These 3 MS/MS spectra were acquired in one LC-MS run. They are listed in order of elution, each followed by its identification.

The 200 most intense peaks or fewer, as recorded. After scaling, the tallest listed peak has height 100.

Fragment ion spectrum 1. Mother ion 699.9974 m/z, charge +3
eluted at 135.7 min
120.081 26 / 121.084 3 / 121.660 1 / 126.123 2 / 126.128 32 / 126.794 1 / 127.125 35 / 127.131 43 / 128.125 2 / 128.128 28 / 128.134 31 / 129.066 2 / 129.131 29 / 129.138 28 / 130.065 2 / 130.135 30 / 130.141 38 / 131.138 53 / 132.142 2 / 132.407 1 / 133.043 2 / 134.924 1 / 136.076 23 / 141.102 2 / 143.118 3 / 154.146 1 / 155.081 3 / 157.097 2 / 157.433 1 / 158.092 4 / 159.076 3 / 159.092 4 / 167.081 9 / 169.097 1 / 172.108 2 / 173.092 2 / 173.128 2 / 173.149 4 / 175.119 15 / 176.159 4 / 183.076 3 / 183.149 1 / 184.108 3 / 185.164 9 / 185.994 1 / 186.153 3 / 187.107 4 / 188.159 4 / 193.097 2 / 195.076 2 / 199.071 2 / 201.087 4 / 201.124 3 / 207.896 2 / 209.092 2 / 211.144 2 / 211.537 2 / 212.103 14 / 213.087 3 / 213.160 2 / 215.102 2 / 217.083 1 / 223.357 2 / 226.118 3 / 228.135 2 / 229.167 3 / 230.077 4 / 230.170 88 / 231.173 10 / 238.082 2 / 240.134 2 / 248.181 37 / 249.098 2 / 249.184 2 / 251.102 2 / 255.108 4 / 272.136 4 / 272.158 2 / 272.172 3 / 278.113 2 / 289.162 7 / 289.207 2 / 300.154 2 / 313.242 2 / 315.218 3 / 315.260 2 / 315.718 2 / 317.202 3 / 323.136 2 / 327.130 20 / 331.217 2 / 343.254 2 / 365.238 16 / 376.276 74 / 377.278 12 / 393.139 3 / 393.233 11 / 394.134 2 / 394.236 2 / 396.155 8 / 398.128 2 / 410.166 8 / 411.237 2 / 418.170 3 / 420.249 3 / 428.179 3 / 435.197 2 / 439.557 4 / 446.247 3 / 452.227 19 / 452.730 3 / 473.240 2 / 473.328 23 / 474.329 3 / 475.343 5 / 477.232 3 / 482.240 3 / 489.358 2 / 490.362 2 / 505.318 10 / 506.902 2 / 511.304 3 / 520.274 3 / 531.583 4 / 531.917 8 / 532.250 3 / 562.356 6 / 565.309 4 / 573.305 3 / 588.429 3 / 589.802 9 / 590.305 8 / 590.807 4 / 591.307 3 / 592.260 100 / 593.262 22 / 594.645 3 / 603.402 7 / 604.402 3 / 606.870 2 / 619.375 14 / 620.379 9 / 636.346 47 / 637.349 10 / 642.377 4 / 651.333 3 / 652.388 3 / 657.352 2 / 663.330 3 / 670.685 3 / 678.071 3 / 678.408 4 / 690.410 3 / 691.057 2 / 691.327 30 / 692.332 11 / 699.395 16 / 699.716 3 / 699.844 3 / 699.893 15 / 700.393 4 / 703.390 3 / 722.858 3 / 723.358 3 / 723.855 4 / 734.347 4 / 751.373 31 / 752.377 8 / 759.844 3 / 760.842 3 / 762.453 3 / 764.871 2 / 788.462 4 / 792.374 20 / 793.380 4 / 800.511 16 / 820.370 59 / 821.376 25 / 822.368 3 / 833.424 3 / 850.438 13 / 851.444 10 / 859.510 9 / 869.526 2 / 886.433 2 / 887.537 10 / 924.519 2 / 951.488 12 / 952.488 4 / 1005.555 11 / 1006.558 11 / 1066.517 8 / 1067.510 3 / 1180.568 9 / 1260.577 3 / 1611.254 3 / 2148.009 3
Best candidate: [TMT6plex]-SC[Carbamidomethyl]DVEPNDTVDALYNR as its M+1 isotope (confidence 99%)
Molecular formula: C84[13C]4H138N23[15N]O33S
Theoretical neutral mass: 2095.9683 Da
From protein: Mitochondrial 10-formyltetrahydrofolate dehydrogenase (ALDH1L2, Q3SY69)
Measured neutral mass: 2096.970 Da (M+1 peak)
Marked peaks: y_1+ = 175.12, y_2+ = 289.16, y_3+ = 452.23, y_4+ = 565.31, y_5+ = 636.35, y_6+ = 751.37, y_7+ = 850.44, y_8+ = 951.49, y_9+ = 1066.52, y_10+ = 1180.57, b_1+ = 317.20, b_2+ = 477.23, b_3+ = 592.26, b_4+ = 691.33, b_5+ = 820.37, y_1-NH3+ = 158.09, y_2-NH3+ = 272.14, y_3-NH3+ = 435.20, y_6-NH3+ = 734.35, y_11-NH3+ = 1260.58, a_1+ = 289.21, a_4+ = 663.33, a_5+ = 792.37, int DAL = 300.15, int PND = 327.13, int PNDT = 428.18, immonium C(cam) = 133.04, immonium Y = 136.08, cleaved tag = 230.17, reporter = 126.12, reporter = 126.13, reporter = 127.13, reporter = 127.13, reporter = 128.13, reporter = 128.13, reporter = 128.13, reporter = 129.13, reporter = 129.14, reporter = 130.14, reporter = 130.14, reporter = 131.14, reporter 13C = 132.14, cleaved tag 13C = 231.17, b_3+ 13C = 593.26, y_5+ 13C = 637.35, b_4+ 13C = 692.33, y_6+ 13C = 752.38, a_5+ 13C = 793.38, b_5+ 13C = 821.38, y_7+ 13C = 851.44, y_8+ 13C = 952.49

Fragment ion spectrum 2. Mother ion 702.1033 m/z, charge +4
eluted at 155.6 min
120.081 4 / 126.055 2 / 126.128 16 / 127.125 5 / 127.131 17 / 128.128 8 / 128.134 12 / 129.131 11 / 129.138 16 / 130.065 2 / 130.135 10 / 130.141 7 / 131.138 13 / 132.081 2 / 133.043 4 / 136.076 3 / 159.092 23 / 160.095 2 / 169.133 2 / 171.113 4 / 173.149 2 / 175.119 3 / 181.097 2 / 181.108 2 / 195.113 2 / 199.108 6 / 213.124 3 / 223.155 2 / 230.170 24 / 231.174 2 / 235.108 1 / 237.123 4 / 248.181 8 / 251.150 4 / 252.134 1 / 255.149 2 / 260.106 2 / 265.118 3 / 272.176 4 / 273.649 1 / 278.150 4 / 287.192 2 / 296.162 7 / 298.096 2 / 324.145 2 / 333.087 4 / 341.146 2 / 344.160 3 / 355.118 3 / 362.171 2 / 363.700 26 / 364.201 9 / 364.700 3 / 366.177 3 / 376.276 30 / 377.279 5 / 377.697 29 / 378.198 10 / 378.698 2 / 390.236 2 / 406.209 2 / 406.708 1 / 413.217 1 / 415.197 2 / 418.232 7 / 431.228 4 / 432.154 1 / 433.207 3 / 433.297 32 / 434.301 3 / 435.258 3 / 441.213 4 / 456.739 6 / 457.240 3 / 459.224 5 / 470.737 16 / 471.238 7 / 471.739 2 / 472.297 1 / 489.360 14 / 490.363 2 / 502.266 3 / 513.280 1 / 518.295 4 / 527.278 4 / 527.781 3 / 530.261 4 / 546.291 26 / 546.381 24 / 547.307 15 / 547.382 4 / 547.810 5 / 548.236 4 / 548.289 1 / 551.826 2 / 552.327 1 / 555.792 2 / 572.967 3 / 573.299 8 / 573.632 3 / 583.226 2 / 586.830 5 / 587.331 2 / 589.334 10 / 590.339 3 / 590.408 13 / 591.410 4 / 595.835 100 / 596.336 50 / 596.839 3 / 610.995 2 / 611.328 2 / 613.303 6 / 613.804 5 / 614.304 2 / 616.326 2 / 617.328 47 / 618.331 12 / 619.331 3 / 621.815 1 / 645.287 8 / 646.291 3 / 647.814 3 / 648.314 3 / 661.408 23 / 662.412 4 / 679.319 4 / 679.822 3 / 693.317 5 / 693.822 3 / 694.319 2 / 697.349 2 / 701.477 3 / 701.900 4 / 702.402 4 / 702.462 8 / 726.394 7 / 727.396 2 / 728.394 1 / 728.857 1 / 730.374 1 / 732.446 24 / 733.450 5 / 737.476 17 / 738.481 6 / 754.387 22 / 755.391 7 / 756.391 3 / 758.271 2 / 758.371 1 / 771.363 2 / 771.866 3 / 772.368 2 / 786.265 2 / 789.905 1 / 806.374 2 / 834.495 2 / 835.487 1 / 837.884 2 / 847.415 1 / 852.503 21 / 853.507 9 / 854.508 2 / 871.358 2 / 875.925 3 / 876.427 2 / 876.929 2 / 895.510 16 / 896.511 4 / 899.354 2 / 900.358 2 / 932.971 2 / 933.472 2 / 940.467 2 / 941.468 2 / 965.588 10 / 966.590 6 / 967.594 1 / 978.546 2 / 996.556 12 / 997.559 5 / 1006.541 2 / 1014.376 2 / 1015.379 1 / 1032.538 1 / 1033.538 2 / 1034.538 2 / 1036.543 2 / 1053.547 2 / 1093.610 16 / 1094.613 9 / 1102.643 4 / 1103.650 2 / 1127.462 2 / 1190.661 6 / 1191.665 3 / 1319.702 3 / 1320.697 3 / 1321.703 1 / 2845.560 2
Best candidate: [TMT6plex]-GMQAHWIGDC[Carbamidomethyl]VGC[Carbamidomethyl]HLDFTLK[TMT6plex] as its M+2 isotope (confidence 99%)
Molecular formula: C118[13C]8H193N31[15N]2O33S3
Theoretical neutral mass: 2802.3810 Da
From protein: Leucine--tRNA ligase, mitochondrial (LARS2, Q15031)
Measured neutral mass: 2804.384 Da (M+2 peak)
Marked peaks: y_1+ = 376.28, y_2+ = 489.36, y_3+ = 590.41, y_4+ = 737.48, y_5+ = 852.50, y_6+ = 965.59, y_7+ = 1102.64, y_7++ = 551.83, y_9+ = 1319.70, y_11++ = 789.91, y_12++ = 847.42, y_13++ = 875.93, b_1+ = 287.19, b_2+ = 418.23, b_3+ = 546.29, b_4+ = 617.33, b_5+ = 754.39, b_5++ = 377.70, b_6+ = 940.47, b_6++ = 470.74, b_7+ = 1053.55, b_7++ = 527.28, b_8++ = 555.79, b_9++ = 613.30, b_10++ = 693.32, b_12++ = 771.36, y_5-H2O+ = 834.50, a_2+ = 390.24, a_3+ = 518.30, a_4+ = 589.33, a_5+ = 726.39, parent-NH3++++ = 697.35, int GDC[Carbamidomethyl] = 333.09, int GC[Carbamidomethyl]H = 355.12, int HLD = 366.18, int GDC[Carbamidomethyl]V = 432.15, immonium F = 120.08, immonium C(cam) = 133.04, immonium W = 159.09, cleaved tag = 230.17, reporter = 126.13, reporter = 127.13, reporter = 127.13, reporter = 128.13, reporter = 128.13, reporter = 129.13, reporter = 129.14, reporter = 130.14, reporter = 130.14, reporter = 131.14, immonium W 13C = 160.10, cleaved tag 13C = 231.17, y_1+ 13C = 377.28, b_5++ 13C = 378.20, b_5++ 13C2 = 378.70, b_6++ 13C = 471.24, b_6++ 13C2 = 471.74, y_2+ 13C = 490.36, b_7++ 13C = 527.78, y_7++ 13C = 552.33, a_4+ 13C = 590.34, y_3+ 13C = 591.41, b_9++ 13C = 613.80, b_9++ 13C2 = 614.30, b_4+ 13C = 618.33, b_4+ 13C2 = 619.33, b_10++ 13C = 693.82, b_10++ 13C2 = 694.32, a_5+ 13C = 727.40, a_5+ 13C2 = 728.39, y_4+ 13C = 738.48, b_5+ 13C = 755.39, b_5+ 13C2 = 756.39, b_12++ 13C = 771.87, b_12++ 13C2 = 772.37, y_5+ 13C = 853.51, y_5+ 13C2 = 854.51, y_13++ 13C = 876.43, y_13++ 13C2 = 876.93, b_6+ 13C = 941.47, y_6+ 13C = 966.59, y_6+ 13C2 = 967.59, y_7+ 13C = 1103.65, y_9+ 13C = 1320.70, y_9+ 13C2 = 1321.70

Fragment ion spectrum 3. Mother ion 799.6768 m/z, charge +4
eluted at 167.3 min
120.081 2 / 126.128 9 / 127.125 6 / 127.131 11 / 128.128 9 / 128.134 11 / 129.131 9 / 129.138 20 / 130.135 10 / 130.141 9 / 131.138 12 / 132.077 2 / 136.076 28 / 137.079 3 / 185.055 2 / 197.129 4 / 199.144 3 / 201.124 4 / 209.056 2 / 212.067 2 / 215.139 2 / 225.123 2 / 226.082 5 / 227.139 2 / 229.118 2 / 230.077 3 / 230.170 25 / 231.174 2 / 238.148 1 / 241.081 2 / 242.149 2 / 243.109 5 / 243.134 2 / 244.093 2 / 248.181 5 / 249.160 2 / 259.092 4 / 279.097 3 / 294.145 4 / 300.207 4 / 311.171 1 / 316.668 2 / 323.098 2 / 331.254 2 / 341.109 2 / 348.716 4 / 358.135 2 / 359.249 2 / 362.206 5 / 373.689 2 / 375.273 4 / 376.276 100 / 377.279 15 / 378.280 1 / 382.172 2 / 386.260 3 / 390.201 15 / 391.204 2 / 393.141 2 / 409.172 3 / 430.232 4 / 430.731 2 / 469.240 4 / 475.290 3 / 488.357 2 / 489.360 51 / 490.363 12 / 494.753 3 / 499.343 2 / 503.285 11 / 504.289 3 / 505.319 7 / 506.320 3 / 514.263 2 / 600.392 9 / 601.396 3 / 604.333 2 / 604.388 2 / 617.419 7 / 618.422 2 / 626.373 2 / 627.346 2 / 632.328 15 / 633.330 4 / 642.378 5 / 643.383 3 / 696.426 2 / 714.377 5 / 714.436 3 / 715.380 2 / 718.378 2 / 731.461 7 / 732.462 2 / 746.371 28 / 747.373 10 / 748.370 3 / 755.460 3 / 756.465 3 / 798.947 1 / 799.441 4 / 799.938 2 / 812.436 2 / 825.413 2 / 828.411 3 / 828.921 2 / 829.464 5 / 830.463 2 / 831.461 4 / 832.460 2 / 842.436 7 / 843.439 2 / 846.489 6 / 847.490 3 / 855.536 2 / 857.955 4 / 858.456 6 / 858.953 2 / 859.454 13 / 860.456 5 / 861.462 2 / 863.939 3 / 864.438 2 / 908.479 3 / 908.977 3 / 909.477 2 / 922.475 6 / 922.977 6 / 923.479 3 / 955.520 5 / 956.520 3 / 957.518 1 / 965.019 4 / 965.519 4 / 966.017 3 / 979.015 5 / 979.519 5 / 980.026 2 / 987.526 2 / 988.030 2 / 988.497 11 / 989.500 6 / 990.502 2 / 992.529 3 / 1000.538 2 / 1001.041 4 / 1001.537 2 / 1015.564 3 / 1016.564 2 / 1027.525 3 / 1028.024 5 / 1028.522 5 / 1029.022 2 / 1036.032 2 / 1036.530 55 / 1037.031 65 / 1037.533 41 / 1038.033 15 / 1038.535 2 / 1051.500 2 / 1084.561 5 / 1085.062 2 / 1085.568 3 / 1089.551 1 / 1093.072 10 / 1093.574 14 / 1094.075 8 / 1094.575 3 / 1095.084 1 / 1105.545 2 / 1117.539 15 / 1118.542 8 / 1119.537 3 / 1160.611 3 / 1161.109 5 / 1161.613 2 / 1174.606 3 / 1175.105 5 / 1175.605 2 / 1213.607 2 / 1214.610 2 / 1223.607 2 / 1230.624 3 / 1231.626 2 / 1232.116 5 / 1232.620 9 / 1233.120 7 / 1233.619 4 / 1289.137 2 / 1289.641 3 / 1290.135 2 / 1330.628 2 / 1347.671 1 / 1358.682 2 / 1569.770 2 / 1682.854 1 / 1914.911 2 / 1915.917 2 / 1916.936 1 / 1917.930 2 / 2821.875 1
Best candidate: [TMT6plex]-C[Carbamidomethyl]IENLEELQSLRELDLYDNQIK[TMT6plex] as its M+2 isotope (confidence 99%)
Molecular formula: C133[13C]8H231N33[15N]2O46S
Theoretical neutral mass: 3192.6742 Da
From protein: Protein phosphatase 1 regulatory subunit 7 (PPP1R7, Q15435)
Measured neutral mass: 3194.678 Da (M+2 peak)
Marked peaks: y_1+ = 376.28, y_2+ = 489.36, y_3+ = 617.42, y_4+ = 731.46, y_5+ = 846.49, b_1+ = 390.20, b_2+ = 503.29, b_3+ = 632.33, b_4+ = 746.37, b_5+ = 859.45, b_6+ = 988.50, b_7+ = 1117.54, b_8+ = 1230.62, b_9+ = 1358.68, b_12++ = 857.96, b_13++ = 922.48, b_14++ = 979.02, b_15++ = 1036.53, b_16++ = 1093.07, b_17++ = 1174.61, b_18++ = 1232.12, b_19++ = 1289.14, y_1-NH3+ = 359.25, y_3-NH3+ = 600.39, y_4-NH3+ = 714.44, y_5-NH3+ = 829.46, y_6-NH3+ = 992.53, b_5-NH3+ = 842.44, b_8-NH3+ = 1213.61, b_15-H2O++ = 1027.53, b_15-NH3++ = 1028.02, b_16-NH3++ = 1084.56, b_18-NH3++ = 1223.61, a_1+ = 362.21, a_2+ = 475.29, a_3+ = 604.33, a_4+ = 718.38, a_5+ = 831.46, a_7+ = 1089.55, int SL = 201.12, int IE-CO = 215.14, int IE-H2O = 225.12, int EN-H2O = 226.08, int LD = 229.12, int DN = 230.08, int EE-H2O = 241.08, int LQ = 242.15, int NQ = 243.11, int IE = 243.13, int EN = 244.09, int EE = 259.09, int YD = 279.10, int DNQ = 358.14, int YDN = 393.14, int RELD = 514.26, immonium Y = 136.08, cleaved tag = 230.17, reporter = 126.13, reporter = 127.13, reporter = 127.13, reporter = 128.13, reporter = 128.13, reporter = 129.13, reporter = 129.14, reporter = 130.14, reporter = 130.14, reporter = 131.14, immonium Y 13C = 137.08, cleaved tag 13C = 231.17, y_1+ 13C = 377.28, y_1+ 13C2 = 378.28, b_1+ 13C = 391.20, y_2+ 13C = 490.36, b_2+ 13C = 504.29, y_3-NH3+ 13C = 601.40, y_3+ 13C = 618.42, b_3+ 13C = 633.33, y_4+ 13C = 732.46, b_4+ 13C = 747.37, b_4+ 13C2 = 748.37, y_5-NH3+ 13C = 830.46, a_5+ 13C = 832.46, b_5-NH3+ 13C = 843.44, y_5+ 13C = 847.49, b_12++ 13C = 858.46, b_12++ 13C2 = 858.95, b_5+ 13C = 860.46, b_5+ 13C2 = 861.46, b_13++ 13C = 922.98, b_13++ 13C2 = 923.48, b_14++ 13C = 979.52, b_14++ 13C2 = 980.03, b_6+ 13C = 989.50, b_6+ 13C2 = 990.50, b_15-NH3++ 13C = 1028.52, b_15-NH3++ 13C2 = 1029.02, b_15++ 13C = 1037.03, b_15++ 13C2 = 1037.53, b_15++ 13C3 = 1038.03, b_16-NH3++ 13C = 1085.06, b_16-NH3++ 13C2 = 1085.57, b_16++ 13C = 1093.57, b_16++ 13C2 = 1094.08, b_16++ 13C3 = 1094.58, b_7+ 13C = 1118.54, b_7+ 13C2 = 1119.54, b_17++ 13C = 1175.11, b_17++ 13C2 = 1175.61, b_8-NH3+ 13C = 1214.61, b_8+ 13C = 1231.63, b_18++ 13C = 1232.62, b_18++ 13C2 = 1233.12, b_18++ 13C3 = 1233.62, b_19++ 13C = 1289.64, b_19++ 13C2 = 1290.14

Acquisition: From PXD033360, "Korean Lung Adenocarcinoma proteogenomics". Taxonomy: Homo sapiens. Recorded for this sample: material: lung tissue; clinical group: never-smoker lung adenocarcinoma without EGFR or ALK alteration; extract: tryptic peptides, high-pH reversed-phase fraction, global proteome; fraction: 7. Digestion protease: trypsin. Measured on Q Exactive (HCD).